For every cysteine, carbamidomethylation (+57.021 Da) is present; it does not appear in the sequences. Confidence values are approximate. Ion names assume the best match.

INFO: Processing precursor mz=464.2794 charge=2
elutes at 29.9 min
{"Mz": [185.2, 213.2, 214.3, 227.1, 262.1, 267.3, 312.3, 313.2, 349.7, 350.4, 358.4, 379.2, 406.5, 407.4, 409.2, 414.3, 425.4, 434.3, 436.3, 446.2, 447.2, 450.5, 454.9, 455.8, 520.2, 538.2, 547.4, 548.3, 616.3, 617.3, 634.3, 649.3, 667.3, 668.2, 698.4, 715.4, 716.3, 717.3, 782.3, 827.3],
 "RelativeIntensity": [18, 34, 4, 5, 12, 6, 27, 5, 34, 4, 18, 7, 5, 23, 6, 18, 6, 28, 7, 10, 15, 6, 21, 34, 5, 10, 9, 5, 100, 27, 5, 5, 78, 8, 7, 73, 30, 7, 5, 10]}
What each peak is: 616.3 y6, 715.4 y7 +V, 358.4 y7++, 213.2 b2 +VI, 312.3 b3 +V, 409.2 b4 +P, 698.4 y7-NH3, 185.2 a2, 617.3 y6 13C, 716.3 y7 13C
Best hit: VIVPGDSLK (99%)
Elemental formula: C42H74N10O13
Error: +0.6 ppm
Intensity explained: 46%
Observed mass: 926.544 Da
Residues whose order the peaks leave open: V1-I2, G5-K9

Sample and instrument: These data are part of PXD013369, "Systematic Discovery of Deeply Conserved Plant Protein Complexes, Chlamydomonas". The sample was obtained from Chlamydomonas reinhardtii. Recorded for this sample: run type: fraction series; material: whole cells; fraction: 50. Proteolysis was carried out with trypsin. Fragment ions were generated by CID. Fragments were measured at unit resolution, so match them within 0.5 m/z.